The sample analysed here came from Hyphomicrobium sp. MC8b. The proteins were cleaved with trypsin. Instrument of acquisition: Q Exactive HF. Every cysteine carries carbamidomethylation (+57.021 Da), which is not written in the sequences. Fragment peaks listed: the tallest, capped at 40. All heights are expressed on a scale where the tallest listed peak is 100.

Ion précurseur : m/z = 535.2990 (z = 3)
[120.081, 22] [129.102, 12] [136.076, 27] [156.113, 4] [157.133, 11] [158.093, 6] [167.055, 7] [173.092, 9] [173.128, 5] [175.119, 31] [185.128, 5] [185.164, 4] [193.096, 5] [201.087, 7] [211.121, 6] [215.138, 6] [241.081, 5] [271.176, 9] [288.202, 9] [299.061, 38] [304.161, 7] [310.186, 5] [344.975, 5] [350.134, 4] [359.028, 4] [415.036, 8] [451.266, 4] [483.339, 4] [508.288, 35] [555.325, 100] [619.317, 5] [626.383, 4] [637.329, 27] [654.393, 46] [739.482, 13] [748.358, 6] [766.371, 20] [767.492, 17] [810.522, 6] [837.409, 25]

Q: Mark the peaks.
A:
ion	m/z
Imm-Y	136.08
int. LA-CO	157.13
y1-NH3	158.09
int. AE-CO	173.09
y1	175.12
int. LA	185.13
int. AE	201.09
b2-NH3	211.12
y2-NH3	271.18
y2	288.20
b3-NH3	310.19
int. EGY	350.13
y3	451.27
y4	508.29
b5	555.33
y5-H2O	619.32
y5	637.33
b6	654.39
y6-H2O	748.36
y6	766.37
y7	837.41

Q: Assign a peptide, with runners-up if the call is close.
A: ARVLDVLAEEGYIR - 0.99

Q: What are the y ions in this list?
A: y1, y2, y3, y4, y5, y6 and y7.

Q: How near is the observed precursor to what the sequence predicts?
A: The computed m/z is 535.2983; the error is therefore +1.4 ppm.

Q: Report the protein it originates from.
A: Small ribosomal subunit protein uS8 (rpsH, A0A1I7NCQ0, Hyphomicrobium facile), residues 34 to 47 (not unique: other genes encoding it, 1).

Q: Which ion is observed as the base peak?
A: m/z 555.325 is identified as b5, representing the first 5 residues (ARVLD), charge 1+.